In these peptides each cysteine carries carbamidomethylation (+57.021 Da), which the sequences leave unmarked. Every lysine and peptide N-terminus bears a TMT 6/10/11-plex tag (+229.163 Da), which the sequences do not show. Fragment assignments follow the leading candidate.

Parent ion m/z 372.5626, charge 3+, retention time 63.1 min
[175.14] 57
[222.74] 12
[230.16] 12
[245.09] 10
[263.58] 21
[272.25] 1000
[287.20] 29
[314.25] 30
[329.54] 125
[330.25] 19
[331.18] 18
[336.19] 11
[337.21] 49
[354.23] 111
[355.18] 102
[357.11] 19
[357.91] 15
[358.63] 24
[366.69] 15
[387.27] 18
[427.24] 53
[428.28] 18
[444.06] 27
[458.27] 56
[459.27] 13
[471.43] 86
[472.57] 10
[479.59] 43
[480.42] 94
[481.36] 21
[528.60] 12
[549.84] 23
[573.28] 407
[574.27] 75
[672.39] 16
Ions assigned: 175.14 (y1) | 272.25 (y4^2) | 329.54 (y5^2) | 458.27 (b2) | 573.28 (b3) | 672.39 (b4) | 471.43 (b6^2) | 314.25 (y2-NH3) | 427.24 (y3-NH3) | 428.28 (y3-NH3 iso1) | 459.27 (b2 iso1) | 574.27 (b3 iso1)
Suggested sequence: VEDVLRR
How sure: confident, 99%
Mass error: -0.2 ppm | Explained intensity: 73% | Protein match: Spectrin beta chain, erythrocytic (Sptb, P15508) | Precursor neutral mass: 1114.666 Da | Order not shown by the fragments: V1-E2, L5-R6

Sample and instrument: Source organism: Mus musculus. Protease used: trypsin. Fragmentation by CID; spectra measured on Orbitrap Fusion Lumos. Expect fragment mass errors of up to 0.5 m/z.